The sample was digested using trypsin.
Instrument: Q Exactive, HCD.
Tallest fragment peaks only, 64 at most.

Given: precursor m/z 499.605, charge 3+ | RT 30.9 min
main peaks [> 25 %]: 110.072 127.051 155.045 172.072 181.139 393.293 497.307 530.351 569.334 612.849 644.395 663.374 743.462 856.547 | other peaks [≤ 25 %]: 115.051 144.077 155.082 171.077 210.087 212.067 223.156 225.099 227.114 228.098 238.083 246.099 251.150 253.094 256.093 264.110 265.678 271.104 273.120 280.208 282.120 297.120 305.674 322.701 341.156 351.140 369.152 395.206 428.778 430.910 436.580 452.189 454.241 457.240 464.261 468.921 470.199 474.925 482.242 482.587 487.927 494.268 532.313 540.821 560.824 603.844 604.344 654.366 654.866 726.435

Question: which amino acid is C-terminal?
Arginine, i.e. R.

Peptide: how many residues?
It has 14 residues.

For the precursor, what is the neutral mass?
The m/z less the proton mass (1.00728), all multiplied by 3, is 1495.793 Da.

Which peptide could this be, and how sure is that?
  GNTSGSHIVNHLVR[+6.0201] | confident

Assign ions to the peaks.
110.072 = immonium H | 144.077 = a2 | 155.045 = b2-NH3 | 172.072 = b2 | 181.139 = y1 | 223.156 = internal HI-CO | 225.099 = internal SH | 251.150 = internal HI | 256.093 = b3-NH3 | 264.110 = internal GSH-H2O | 265.678 = y4^2 | 273.120 = b3 | 280.208 = y2 | 282.120 = internal GSH | 322.701 = y5^2 | 369.152 = internal SGSH | 393.293 = y3 | 395.206 = internal GSHI | 428.778 = y7^2 | 464.261 = internal HIVN | 497.307 = y8^2 | 530.351 = y4 | 532.313 = y9-NH3^2 | 540.821 = y9^2 | 560.824 = y10-NH3^2 | 569.334 = y10^2 | 603.844 = y11-H2O^2 | 612.849 = y11^2 | 644.395 = y5 | 654.366 = y12-H2O^2 | 654.866 = y12-NH3^2 | 663.374 = y12^2 | 726.435 = y6-NH3 | 743.462 = y6 | 856.547 = y7

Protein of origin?
Regulator of nonsense transcripts 1 (UPF1, Q92900), residues 149 to 162.

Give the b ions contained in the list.
b2 and b3.

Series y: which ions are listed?
y1, y2, y3, y4, y5, y6, y7, y8, y9, y10, y11 and y12.

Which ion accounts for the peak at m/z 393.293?
The peak at m/z 393.293 is the ion y3, which here means the last 3 residues (LVR), charge 1+.